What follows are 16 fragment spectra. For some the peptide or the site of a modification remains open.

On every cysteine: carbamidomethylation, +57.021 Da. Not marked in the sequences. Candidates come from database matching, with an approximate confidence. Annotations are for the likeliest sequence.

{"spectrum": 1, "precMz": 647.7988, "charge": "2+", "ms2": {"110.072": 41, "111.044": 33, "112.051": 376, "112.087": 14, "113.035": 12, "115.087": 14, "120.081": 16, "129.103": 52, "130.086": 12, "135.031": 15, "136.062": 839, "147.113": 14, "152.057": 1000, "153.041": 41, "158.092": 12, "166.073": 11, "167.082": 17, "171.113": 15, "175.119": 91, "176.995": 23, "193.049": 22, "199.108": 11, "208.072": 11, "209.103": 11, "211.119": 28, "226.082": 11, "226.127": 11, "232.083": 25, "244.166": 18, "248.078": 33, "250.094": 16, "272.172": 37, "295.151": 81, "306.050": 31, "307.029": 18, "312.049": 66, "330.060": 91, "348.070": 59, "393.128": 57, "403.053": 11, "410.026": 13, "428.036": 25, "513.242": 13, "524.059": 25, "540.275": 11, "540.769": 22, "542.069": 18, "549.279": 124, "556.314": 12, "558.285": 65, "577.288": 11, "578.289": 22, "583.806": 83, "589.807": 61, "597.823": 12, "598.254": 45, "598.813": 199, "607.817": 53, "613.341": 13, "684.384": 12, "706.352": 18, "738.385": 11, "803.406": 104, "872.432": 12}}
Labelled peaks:
y1 +R 175.119
y6 556.314
y7 +G 613.341
y8 +A 684.384
y1-NH3 158.092
b2-NH3 211.119
b5-H3PO4 513.242
precursor-H3PO4²⁺ 598.813
R-NH3 immonium 112.087
Rank 1: ARESS(ph)AGPGGAVR, probability 0.45 or ARES(ph)SAGPGGAVR, probability 0.45
Same sequence; the site is what is uncertain.

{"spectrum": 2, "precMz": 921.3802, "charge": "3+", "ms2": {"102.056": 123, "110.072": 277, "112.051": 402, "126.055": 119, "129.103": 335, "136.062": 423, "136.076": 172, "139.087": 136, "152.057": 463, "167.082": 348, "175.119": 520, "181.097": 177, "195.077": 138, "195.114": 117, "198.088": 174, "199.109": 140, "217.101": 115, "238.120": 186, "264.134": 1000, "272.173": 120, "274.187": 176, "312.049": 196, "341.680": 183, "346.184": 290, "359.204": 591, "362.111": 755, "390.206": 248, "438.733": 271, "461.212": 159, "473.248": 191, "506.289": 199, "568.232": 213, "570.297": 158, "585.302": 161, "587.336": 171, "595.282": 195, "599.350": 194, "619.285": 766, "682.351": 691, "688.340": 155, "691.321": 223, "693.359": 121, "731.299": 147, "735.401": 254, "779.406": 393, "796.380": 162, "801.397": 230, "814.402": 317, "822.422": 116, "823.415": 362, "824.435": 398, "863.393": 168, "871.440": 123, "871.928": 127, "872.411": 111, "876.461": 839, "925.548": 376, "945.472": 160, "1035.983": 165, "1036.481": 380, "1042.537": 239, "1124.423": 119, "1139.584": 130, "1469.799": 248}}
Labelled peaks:
y1 +R 175.119
y3 +PS 359.204
y5 +PE 585.302
y6 +P 682.351
y6²⁺ 341.680
y7 +P 779.406
y7²⁺ 390.206
y8 +P 876.461
y8²⁺ 438.733
y11²⁺ +PPS(ph) 619.285
b5 568.232
b6 +Y 731.299
b9 +YDD 1124.423
y9-H3PO4 945.472
y9-H3PO4²⁺ 473.248
y10-H3PO4 1042.537
y11-H3PO4 1139.584
y11-H3PO4²⁺ 570.297
int. PPS(ph) 362.111
E immonium 102.056
H immonium 110.072
Y immonium 136.076
Rank 1: SVEHDYYDDGQSEPPS(ph)PPPPEPSR, probability 0.99

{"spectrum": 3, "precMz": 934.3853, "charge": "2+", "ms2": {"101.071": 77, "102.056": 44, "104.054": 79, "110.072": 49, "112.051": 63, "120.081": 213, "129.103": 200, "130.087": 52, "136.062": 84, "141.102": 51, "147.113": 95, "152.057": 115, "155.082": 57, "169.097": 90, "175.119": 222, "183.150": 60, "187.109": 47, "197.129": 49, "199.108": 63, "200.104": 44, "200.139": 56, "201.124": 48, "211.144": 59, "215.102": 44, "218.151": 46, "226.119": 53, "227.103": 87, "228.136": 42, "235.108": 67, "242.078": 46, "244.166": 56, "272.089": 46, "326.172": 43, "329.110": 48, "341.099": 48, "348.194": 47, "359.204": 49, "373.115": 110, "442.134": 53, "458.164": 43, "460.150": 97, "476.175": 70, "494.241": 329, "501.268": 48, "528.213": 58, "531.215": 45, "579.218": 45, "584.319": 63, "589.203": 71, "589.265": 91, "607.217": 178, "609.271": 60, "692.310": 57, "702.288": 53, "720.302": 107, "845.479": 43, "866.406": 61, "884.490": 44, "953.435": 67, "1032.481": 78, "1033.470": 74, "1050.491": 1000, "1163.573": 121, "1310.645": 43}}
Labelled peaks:
y1 +R 175.119
y4 +TSM 494.241
y5 +D 609.271
y8 +GSI 866.406
y9 +S 953.435
y10 +P 1050.491
y11 +L 1163.573
y12 +F 1310.645
y10-H2O 1032.481
y10-NH3 1033.470
b4-H2O 373.115
b5-H3PO4 460.150
b6-H3PO4 607.217
b7-H3PO4 720.302
int. LP-CO 183.150
int. SI 201.124
int. LP 211.144
M immonium 104.054
F immonium 120.081
Rank 1: MGSDS(ph)FLPSGSIDTSMR, probability 0.50 or MGS(ph)DSFLPSGSIDTSMR, probability 0.45
Same sequence; the site is what is uncertain.

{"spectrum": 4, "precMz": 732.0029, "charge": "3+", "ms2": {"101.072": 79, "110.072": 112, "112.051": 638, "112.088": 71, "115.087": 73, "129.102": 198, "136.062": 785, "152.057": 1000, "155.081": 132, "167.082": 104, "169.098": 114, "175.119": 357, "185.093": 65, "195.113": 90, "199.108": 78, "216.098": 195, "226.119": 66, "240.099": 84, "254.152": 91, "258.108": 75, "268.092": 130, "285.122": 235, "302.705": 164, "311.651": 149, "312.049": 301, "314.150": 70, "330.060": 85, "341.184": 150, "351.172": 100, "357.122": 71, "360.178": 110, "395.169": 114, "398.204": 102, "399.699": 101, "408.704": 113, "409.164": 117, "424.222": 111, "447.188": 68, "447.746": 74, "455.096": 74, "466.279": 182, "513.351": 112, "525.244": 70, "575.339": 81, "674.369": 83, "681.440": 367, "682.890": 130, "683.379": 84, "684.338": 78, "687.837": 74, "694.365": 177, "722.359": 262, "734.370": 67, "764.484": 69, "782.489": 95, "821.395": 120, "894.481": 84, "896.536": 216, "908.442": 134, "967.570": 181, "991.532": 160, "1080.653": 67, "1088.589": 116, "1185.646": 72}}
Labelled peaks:
y1 +R 175.119
y7 734.370
y8 +S 821.395
y9 +S 908.442
y15²⁺ 687.837
b2 +GP 155.081
y11-NH3²⁺ 525.244
b8-H3PO4 722.359
Q immonium 101.072
R-NH3 immonium 112.088
Rank 1: GPGS(ph)RDGIPGPGSASSTQSATAR, probability 0.80 or GPGSRDGIPGPGS(ph)ASSTQSATAR, probability 0.05
Same sequence; the site is what is uncertain.

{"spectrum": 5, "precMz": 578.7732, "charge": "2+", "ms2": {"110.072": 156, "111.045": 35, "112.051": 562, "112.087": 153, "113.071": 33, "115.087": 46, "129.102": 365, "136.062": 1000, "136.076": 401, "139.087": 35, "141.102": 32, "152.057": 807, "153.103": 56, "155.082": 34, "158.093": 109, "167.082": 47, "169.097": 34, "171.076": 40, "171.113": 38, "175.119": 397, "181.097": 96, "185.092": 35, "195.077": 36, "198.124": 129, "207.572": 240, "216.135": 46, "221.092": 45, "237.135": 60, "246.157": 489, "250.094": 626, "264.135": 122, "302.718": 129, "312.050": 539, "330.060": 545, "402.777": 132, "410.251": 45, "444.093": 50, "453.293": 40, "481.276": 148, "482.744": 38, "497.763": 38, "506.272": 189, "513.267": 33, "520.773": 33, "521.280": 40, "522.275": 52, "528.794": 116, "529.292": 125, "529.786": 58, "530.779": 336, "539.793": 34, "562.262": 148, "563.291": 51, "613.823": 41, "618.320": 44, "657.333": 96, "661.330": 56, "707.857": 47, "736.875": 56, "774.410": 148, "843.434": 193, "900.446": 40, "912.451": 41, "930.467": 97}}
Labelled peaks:
y1 +R 175.119
y2 +A 246.157
y5 +NSD 562.262
y6 +V 661.330
y7 +L 774.410
b2 +KS 216.135
y1-NH3 158.093
y8-H3PO4 843.434
y9-H3PO4 930.467
b2-H2O 198.124
precursor-H3PO4²⁺ 529.786
R-NH3 immonium 112.087
Rank 1: KSS(ph)LVNSDAR, probability 0.98

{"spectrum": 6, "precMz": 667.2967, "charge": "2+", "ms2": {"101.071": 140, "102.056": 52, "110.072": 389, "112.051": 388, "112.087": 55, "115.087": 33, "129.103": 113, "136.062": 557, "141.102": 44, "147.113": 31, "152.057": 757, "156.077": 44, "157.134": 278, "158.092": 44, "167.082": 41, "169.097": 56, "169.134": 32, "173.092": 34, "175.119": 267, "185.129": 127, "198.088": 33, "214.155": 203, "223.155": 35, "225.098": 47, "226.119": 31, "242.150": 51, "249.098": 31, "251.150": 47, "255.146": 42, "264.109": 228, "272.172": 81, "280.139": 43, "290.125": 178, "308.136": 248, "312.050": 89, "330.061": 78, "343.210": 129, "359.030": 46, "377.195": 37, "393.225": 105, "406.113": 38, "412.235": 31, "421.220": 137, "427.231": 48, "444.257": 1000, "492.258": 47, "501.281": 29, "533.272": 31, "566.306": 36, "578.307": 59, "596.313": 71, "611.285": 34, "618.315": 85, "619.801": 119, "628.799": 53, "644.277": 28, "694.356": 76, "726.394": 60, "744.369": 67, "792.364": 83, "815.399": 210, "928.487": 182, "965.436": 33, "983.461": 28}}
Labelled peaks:
y1 +R 175.119
y4 +PAT 444.257
y7 +NAD 744.369
y8 +A 815.399
y9 +L 928.487
y10²⁺ +H 533.272
b3 +S(ph)TH 406.113
y1-NH3 158.092
y4-NH3 427.231
b3-H3PO4 308.136
b4-H3PO4 421.220
b5-H3PO4 492.258
b8-H3PO4 792.364
precursor-H3PO4²⁺ 618.315
H immonium 110.072
R-NH3 immonium 112.087
Rank 1: S(ph)THLANADPATR, probability 0.85 or ST(ph)HLANADPATR, probability 0.15
Same sequence; the site is what is uncertain.

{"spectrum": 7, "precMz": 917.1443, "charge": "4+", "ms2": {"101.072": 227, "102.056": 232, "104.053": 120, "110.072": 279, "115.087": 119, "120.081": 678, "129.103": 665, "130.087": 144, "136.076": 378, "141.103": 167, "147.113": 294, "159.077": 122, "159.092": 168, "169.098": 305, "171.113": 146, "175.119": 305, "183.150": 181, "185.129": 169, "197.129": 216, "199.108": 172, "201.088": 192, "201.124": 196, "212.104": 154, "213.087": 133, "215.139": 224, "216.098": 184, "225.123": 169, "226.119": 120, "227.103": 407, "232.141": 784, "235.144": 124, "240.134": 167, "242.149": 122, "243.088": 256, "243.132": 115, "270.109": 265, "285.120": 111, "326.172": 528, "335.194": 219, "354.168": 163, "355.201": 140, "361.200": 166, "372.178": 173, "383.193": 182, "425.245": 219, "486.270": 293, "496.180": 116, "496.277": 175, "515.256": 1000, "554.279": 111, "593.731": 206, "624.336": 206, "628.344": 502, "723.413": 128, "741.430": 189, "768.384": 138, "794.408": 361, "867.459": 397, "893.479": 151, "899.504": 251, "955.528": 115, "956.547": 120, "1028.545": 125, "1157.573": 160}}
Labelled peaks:
y1 +K 147.113
y3 +ST 335.194
y8 794.408
y9 +V 893.479
b2 +SQ 216.098
b4 +S(ph)L 496.180
y1-H2O 129.103
y1-NH3 130.087
y3-H2O²⁺ 159.092
b3-H3PO4 285.120
Q immonium 101.072
E immonium 102.056
M immonium 104.053
Rank 1: SQS(ph)LASDLEDDDEEADEDKDDIVSAVGSMAISTK, probability 0.45 or S(ph)QSLASDLEDDDEEADEDKDDIVSAVGSMAISTK, probability 0.10
Same sequence; the site is what is uncertain.

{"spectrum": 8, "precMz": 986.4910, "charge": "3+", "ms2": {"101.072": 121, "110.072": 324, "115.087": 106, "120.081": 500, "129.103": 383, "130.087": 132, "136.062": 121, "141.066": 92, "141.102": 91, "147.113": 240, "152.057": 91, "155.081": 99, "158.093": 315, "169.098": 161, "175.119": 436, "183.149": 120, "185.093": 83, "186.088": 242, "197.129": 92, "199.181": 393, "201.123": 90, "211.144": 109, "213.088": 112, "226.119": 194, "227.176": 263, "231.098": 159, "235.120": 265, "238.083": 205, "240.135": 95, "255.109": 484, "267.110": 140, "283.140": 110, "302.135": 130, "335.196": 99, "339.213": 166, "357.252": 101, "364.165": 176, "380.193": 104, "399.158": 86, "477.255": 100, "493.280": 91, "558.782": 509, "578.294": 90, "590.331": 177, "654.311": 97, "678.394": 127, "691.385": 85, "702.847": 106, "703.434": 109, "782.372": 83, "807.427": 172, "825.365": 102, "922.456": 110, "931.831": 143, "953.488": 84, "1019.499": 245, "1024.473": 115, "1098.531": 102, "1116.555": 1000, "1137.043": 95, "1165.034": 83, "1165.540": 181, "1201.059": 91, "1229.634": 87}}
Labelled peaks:
y1 +K 147.113
y3 +ST 335.196
y8 807.427
y9 +D 922.456
y10 +P 1019.499
y11 +P 1116.555
y11²⁺ 558.782
y12 +L 1229.634
b2 +NA 186.088
y1-H2O 129.103
y1-NH3 130.087
y11-H2O 1098.531
b3-H2O 255.109
b5-H2O 399.158
b14-H3PO4²⁺ 702.847
a2 158.093
int. PHE 364.165
int. HEI 380.193
int. HEIL 493.280
int. PHEIL 590.331
Q immonium 101.072
H immonium 110.072
Rank 1: NASGSLSELVT(ph)PHEILLPPDTSGVQSTK, probability 0.40 or NASGS(ph)LSELVTPHEILLPPDTSGVQSTK, probability 0.15 or NASGSLS(ph)ELVTPHEILLPPDTSGVQSTK, probability 0.15 or NAS(ph)GSLSELVTPHEILLPPDTSGVQSTK, probability 0.15
Same sequence; the site is what is uncertain.

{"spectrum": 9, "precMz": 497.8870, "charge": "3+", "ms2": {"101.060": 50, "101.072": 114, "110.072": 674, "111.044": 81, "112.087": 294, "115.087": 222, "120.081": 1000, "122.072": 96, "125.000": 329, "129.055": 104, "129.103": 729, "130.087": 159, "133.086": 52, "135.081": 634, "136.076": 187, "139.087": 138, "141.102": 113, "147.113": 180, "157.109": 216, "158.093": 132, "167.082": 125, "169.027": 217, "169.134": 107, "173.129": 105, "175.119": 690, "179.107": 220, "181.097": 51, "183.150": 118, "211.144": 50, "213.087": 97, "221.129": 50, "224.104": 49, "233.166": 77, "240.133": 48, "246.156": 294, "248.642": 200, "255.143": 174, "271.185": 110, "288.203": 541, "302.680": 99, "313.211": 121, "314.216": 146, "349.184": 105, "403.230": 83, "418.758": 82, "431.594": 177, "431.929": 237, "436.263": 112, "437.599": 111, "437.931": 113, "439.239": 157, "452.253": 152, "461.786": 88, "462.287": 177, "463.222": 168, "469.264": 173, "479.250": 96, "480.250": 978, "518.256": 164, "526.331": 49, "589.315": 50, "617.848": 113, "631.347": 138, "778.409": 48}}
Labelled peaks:
y1 +R 175.119
y2 +L 288.203
y3 +D 403.230
y4 +D 518.256
y5 +L 631.347
y6 +F 778.409
y1-H2O 157.109
y1-NH3 158.093
R-NH3 immonium 112.087
F immonium 120.081
Rank 1: RSDSTS(ph)FLDDLR, probability 0.45 or RSDS(ph)TSFLDDLR, probability 0.20 or RSDST(ph)SFLDDLR, probability 0.20 or RS(ph)DSTSFLDDLR, probability 0.10
Same sequence; the site is what is uncertain.

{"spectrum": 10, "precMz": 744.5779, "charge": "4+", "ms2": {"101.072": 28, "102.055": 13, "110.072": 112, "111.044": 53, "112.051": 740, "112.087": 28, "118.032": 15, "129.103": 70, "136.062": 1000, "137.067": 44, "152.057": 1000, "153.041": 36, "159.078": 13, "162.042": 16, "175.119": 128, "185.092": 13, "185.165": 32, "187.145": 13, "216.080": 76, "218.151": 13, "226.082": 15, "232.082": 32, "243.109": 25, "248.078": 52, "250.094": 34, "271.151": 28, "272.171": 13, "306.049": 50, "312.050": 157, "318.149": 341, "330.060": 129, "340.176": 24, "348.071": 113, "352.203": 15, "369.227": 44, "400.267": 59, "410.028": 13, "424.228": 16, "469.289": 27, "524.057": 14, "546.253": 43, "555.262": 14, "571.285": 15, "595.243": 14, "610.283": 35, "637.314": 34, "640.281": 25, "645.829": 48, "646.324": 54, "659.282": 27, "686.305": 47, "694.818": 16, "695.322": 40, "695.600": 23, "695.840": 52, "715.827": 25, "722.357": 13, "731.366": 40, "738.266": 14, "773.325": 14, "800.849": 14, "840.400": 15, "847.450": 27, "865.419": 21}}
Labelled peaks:
y1 +R 175.119
y3 +PK 400.267
y14²⁺ 715.827
b2 +RN 271.151
b6 738.266
b10²⁺ 595.243
b13²⁺ +QVE 773.325
y4-H3PO4 469.289
y5-H2O 686.305
y6-H3PO4²⁺ 352.203
y8-H3PO4 847.450
y8-H3PO4²⁺ 424.228
y15-H3PO4²⁺ 731.366
b3-H3PO4 340.176
b6-H3PO4 640.281
b8-H3PO4 840.400
b10-H3PO4²⁺ 546.253
b11-H3PO4²⁺ 610.283
Q immonium 101.072
E immonium 102.055
H immonium 110.072
R-NH3 immonium 112.087
Rank 1: RNS(ph)QGDVTHNQVEAASAGQSGPHS(ph)PKR, probability 0.85

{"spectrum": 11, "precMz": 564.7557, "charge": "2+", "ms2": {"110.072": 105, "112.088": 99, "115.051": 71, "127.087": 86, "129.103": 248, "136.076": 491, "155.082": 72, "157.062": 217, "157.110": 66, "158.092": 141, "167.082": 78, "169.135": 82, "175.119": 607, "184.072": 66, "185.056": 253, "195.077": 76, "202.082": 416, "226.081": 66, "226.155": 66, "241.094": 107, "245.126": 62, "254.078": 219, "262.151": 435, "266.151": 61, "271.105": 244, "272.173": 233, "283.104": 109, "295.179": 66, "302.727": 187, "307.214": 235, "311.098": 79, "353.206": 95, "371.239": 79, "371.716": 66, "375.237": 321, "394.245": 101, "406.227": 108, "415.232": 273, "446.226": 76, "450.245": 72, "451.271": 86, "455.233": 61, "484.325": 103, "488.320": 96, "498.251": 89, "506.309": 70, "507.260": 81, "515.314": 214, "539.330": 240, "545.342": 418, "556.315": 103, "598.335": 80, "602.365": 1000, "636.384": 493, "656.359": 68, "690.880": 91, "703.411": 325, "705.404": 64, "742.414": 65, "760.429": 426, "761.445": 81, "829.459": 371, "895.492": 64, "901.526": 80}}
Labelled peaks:
y1 +R 175.119
y2 +S 262.151
y3 +L 375.237
y4 +L 488.320
y5 +G 545.342
y6 +G 602.365
y7 +T 703.411
y8 +G 760.429
b2 +SN 202.082
y1-H2O 157.110
y1-NH3 158.092
y2-NH3 245.126
y8-H2O 742.414
y8-H2O²⁺ 371.716
y9-H3PO4 829.459
y9-H3PO4²⁺ 415.232
b2-H2O 184.072
b2-NH3 185.056
b3-H3PO4 271.105
int. GG 115.051
R-NH3 immonium 112.088
Rank 1: SNS(ph)GTGGLLSR, probability 0.99

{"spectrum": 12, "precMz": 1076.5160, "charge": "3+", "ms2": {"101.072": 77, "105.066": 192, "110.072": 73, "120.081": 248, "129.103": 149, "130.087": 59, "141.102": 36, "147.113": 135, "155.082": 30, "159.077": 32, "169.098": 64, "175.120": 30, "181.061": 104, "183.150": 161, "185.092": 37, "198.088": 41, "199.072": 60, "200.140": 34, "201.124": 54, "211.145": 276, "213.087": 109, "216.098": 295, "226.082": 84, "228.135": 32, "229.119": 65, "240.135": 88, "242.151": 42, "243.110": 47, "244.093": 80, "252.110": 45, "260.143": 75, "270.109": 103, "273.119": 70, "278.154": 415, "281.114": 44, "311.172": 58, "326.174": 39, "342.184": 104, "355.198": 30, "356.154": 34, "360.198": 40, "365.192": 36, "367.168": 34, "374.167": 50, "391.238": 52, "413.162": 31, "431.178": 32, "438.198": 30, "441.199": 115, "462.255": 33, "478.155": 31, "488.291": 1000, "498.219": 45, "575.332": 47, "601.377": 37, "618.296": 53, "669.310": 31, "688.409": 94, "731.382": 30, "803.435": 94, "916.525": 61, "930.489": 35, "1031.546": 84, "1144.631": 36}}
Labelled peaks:
y1 +K 147.113
y2 +M 278.154
y3 +I 391.238
y4 +P 488.291
y5 +I 601.377
y6 +S 688.409
y7 +D 803.435
y8 +I 916.525
y9 +D 1031.546
y10 +L 1144.631
b2 +SQ 216.098
b3 +G 273.119
b4 +T 374.167
y1-H2O 129.103
y1-NH3 130.087
y2-H2O 260.143
b2-H2O 198.088
b2-NH3 199.072
b4-H2O 356.154
int. GP 155.082
int. GT 159.077
int. PI-CO 183.150
int. PD-CO 185.092
int. NI-CO 200.140
int. SI 201.124
int. PI 211.145
int. PD 213.087
int. NE-H2O 226.082
int. NI 228.135
int. DL 229.119
int. LQ 242.151
int. QN 243.110
int. NE 244.093
int. HN 252.110
int. GPD 270.109
int. PDL 326.174
int. PIM 342.184
int. IHN 365.192
int. DIDS 431.178
int. PDLD 441.199
int. PIHNI 575.332
int. PDLDID 669.310
Q immonium 101.072
H immonium 110.072
Rank 1: SQGTST(ph)PIHNILQNENGPDLDIDSIPIMK, probability 0.70 or SQGTS(ph)TPIHNILQNENGPDLDIDSIPIMK, probability 0.15
Same sequence; the site is what is uncertain.

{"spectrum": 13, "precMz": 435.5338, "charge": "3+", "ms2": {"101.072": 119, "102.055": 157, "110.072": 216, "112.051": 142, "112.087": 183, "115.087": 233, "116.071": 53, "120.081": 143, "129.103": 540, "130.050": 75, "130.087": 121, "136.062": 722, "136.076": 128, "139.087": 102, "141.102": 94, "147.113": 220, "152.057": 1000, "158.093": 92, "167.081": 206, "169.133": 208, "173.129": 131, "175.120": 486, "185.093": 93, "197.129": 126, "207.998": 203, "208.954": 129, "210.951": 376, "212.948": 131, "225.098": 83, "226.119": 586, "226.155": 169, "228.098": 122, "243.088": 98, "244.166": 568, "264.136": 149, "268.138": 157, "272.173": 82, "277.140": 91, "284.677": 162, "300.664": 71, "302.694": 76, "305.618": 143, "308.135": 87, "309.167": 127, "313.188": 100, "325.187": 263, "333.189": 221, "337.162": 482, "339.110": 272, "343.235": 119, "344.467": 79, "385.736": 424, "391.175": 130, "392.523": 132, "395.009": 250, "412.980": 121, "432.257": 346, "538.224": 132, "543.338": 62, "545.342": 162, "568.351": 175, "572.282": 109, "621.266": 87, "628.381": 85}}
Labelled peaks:
y1 +K 147.113
y2 +P 244.166
y3 +V 343.235
y5 +PQ 568.351
y5²⁺ 284.677
b2 +SH 225.098
y1-H2O 129.103
y1-NH3 130.087
y2-H2O 226.155
b3-H2O 308.135
b5-H2O 538.224
Q immonium 101.072
E immonium 102.055
H immonium 110.072
Rank 1: SHTTET(ph)PQVPK, probability 0.50 or SHT(ph)TETPQVPK, probability 0.25 or SHTT(ph)ETPQVPK, probability 0.10
Same sequence; the site is what is uncertain.

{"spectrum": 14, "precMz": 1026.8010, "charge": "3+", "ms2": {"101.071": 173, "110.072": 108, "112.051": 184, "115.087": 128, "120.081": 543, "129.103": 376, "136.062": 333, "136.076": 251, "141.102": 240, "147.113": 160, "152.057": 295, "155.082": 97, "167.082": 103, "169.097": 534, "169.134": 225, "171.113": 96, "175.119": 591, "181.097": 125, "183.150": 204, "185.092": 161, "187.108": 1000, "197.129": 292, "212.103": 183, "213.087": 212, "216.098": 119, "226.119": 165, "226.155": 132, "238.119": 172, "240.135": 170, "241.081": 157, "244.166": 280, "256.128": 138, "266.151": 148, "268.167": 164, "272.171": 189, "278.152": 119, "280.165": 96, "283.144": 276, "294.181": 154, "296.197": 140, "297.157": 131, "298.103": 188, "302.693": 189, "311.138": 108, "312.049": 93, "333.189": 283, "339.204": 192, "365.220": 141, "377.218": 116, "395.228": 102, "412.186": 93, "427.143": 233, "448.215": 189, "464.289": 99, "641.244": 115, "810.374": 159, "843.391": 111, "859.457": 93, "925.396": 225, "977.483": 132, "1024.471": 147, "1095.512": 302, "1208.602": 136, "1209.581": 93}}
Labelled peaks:
y1 +R 175.119
y7 810.374
y8 +D 925.396
y9 +V 1024.471
y10 +A 1095.512
y11 +I 1208.602
b8-NH3 843.391
a1 101.071
Y immonium 136.076
Rank 1: QNSTATKEPS(ph)VAGT(ph)PLQIAVDSAQEYGR, probability 0.25 or QNS(ph)TATKEPSVAGT(ph)PLQIAVDSAQEYGR, probability 0.10 or QNST(ph)ATKEPSVAGT(ph)PLQIAVDSAQEYGR, probability 0.05
Same sequence; the site is what is uncertain.

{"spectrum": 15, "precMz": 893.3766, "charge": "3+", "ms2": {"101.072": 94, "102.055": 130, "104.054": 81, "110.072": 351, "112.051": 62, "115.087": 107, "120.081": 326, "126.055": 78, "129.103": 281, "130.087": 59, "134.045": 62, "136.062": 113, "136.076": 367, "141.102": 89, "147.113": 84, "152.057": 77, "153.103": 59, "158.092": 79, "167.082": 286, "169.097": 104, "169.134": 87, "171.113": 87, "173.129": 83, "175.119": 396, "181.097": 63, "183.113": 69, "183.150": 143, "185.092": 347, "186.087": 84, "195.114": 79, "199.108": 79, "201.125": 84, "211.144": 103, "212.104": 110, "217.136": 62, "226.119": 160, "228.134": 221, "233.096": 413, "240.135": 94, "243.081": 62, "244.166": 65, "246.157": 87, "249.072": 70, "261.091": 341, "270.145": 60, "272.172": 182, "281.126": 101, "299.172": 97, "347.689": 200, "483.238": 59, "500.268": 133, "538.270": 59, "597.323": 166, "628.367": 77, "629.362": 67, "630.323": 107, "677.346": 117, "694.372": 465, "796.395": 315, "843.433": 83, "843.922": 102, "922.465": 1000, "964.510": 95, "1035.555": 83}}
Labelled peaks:
y1 +R 175.119
y4 +PPM 500.268
y5 +P 597.323
y6 +P 694.372
y6²⁺ 347.689
y8 +PM 922.465
y9 +I 1035.555
b2 +EM 261.091
y1-NH3 158.092
y4-NH3 483.238
y6-NH3 677.346
b2-H2O 243.081
a1 102.055
a2 233.096
int. IP-CO 183.150
int. PP 195.114
int. IP 211.144
int. IN 228.134
M immonium 104.054
H immonium 110.072
Y immonium 136.076
Rank 1: EMINGS(ph)ENGYSDEHIPMPPPPMR, probability 0.40 or EMINGSENGYS(ph)DEHIPMPPPPMR, probability 0.35 or EMINGSENGY(ph)SDEHIPMPPPPMR, probability 0.10
Same sequence; the site is what is uncertain.

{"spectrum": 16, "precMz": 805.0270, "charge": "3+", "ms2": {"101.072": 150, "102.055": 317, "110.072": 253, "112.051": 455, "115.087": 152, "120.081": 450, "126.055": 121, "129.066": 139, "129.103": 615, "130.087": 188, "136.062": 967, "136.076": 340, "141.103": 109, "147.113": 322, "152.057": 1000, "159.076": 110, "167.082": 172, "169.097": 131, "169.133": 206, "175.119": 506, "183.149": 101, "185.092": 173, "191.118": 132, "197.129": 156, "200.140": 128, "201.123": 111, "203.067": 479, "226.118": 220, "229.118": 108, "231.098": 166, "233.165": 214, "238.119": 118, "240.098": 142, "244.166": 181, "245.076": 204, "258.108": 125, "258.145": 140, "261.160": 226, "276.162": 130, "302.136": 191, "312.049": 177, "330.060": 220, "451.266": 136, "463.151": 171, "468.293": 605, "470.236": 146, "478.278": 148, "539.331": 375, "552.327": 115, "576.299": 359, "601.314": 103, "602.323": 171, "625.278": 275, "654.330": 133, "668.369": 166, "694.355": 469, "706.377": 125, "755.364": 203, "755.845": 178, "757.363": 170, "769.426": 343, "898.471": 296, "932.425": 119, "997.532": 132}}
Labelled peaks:
y1 +R 175.119
y4 +PPV 468.293
y5 +A 539.331
y6 +E 668.369
y7 +T 769.426
y8 +E 898.471
y9 +V 997.532
y4-NH3 451.266
b6-H3PO4 654.330
b8-H3PO4 932.425
int. TEA 302.136
Q immonium 101.072
E immonium 102.055
Y immonium 136.076
Rank 1: T(ph)NSRNVYDEQEVETEAPPVR, probability 0.65 or TNS(ph)RNVYDEQEVETEAPPVR, probability 0.25
Same sequence; the site is what is uncertain.

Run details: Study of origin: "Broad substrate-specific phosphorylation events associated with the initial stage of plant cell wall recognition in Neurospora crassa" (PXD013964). Species of origin: Neurospora crassa. The digesting enzyme was trypsin. MS instrument: Q Exactive.